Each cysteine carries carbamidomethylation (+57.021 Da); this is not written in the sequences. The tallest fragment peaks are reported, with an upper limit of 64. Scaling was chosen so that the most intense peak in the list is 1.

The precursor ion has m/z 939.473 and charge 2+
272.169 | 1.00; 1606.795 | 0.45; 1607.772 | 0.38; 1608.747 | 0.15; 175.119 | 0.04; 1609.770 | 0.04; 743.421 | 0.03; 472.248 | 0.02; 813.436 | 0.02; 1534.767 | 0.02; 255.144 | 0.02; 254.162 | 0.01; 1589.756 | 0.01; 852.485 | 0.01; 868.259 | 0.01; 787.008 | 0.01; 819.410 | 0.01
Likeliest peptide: FSTVAGELGSADTVRDPR (tentative)
Ion assignments:
m/z 175.119: y1
m/z 272.169: y2
m/z 743.421: y6
m/z 1606.795: b16
m/z 254.162: y2-H2O
m/z 255.144: y2-NH3
m/z 1589.756: b16-NH3

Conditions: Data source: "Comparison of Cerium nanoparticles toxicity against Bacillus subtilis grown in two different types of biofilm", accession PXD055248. This one is from Bacillus subtilis. Sample details: strain: NCIB3610. Proteins were subjected to digestion with trypsin. Measurements were performed with Q Exactive as the instrument.